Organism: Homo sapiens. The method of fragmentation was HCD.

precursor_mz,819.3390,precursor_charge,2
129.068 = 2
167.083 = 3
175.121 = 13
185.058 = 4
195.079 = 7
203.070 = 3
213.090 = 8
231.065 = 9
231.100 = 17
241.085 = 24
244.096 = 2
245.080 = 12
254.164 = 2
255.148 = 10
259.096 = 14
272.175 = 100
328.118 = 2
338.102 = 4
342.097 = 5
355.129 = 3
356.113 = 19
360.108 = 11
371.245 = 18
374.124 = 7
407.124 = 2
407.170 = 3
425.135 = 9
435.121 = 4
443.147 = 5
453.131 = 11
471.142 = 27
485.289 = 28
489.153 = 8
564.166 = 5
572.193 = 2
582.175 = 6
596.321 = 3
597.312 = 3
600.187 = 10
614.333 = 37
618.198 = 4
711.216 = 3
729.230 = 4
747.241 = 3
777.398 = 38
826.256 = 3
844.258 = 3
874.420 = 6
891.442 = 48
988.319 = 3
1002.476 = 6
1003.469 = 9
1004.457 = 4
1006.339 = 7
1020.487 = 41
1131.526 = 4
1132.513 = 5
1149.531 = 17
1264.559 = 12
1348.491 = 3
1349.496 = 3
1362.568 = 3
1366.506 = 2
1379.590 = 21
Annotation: y1 = 175.121; int DD-CO = 203.070; int DD = 231.065; a2 = 231.100; b2-H2O = 241.085; int EN = 244.096; int ED = 245.080; y2-H2O = 254.164; y2-NH3 = 255.148; b2 = 259.096; y2 = 272.175; int EDD-H2O = 342.097; b3-H2O = 356.113; int EDD = 360.108; y3 = 371.245; b3 = 374.124; b4-H2O = 471.142; y4 = 485.289; b4 = 489.153; y5-H2O = 596.321; y5-NH3 = 597.312; b5-H2O = 600.187; y5 = 614.333; b5 = 618.198; b6-H2O = 729.230; b6 = 747.241; y6 = 777.398; b7-NH3 = 844.258; y7-NH3 = 874.420; y7 = 891.442; y8-H2O = 1002.476; y8-NH3 = 1003.469; b8-H2O = 1006.339; y8 = 1020.487; y9-H2O = 1131.526; y9-NH3 = 1132.513; y9 = 1149.531; y10 = 1264.559; b11-H2O = 1348.491; b11-H2O iso1 = 1349.496; y11-NH3 = 1362.568; b11 = 1366.506; y11 = 1379.590
Likeliest peptide: EEDDEENYENVPR - high
Calculated monoisotopic mass: 1636.6489 Da; Error: +8.9 ppm; Share of listed intensity explained: 87%; Cleavages seen: 11 of 12; Protein match: Fc receptor-like protein 3 (FCRL3, Q96P31); Measured neutral mass: 1636.663 Da; Stretches of unproven order: none